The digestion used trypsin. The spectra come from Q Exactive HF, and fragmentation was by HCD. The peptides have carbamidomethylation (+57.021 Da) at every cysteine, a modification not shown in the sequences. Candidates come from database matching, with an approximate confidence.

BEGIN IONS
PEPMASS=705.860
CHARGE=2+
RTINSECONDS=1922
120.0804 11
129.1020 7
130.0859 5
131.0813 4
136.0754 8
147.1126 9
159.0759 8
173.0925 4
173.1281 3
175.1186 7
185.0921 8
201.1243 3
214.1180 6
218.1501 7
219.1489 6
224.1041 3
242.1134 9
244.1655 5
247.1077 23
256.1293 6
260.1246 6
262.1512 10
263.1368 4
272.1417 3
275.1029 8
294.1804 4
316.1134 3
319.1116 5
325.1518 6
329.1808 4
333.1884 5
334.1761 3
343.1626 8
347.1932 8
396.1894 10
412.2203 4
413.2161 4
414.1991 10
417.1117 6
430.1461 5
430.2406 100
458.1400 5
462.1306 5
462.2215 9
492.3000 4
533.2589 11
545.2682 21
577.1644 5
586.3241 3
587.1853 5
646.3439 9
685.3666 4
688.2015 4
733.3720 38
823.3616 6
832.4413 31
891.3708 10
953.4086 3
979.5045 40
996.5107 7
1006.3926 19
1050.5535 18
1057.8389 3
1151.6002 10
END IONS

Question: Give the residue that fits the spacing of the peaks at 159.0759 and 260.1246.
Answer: Gap 101.0487: threonine (T), residue mass 101.0477.

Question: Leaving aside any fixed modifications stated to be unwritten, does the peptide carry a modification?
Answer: No, none.

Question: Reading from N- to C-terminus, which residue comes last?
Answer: Lysine, K.

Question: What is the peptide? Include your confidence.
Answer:
* TGTTAFVSLADEAK, probability 0.99

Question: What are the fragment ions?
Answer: 120.0804 imm(F) | 129.1020 y1-H2O | 130.0859 y1-NH3 | 131.0813 a2 | 147.1126 y1 | 159.0759 b2 | 173.0925 internal-TA | 201.1243 y2-NH3 | 218.1501 y2 | 242.1134 b3-H2O | 260.1246 b3 | 316.1134 internal-ADE | 329.1808 y3-H2O | 334.1761 internal-FVS | 343.1626 b4-H2O | 347.1932 y3 | 414.1991 b5-H2O | 462.2215 y4 | 533.2589 y5 | 646.3439 y6 | 733.3720 y7 | 832.4413 y8 | 979.5045 y9 | 1050.5535 y10 | 1151.6002 y11

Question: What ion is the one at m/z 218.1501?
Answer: m/z 218.1501 is due to y2, that is, the last 2 residues (AK), charge 1+.

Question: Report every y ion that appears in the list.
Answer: y1, y2, y3, y4, y5, y6, y7, y8, y9, y10 and y11.

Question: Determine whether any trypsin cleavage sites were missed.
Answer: Zero.

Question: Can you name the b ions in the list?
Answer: b2 and b3.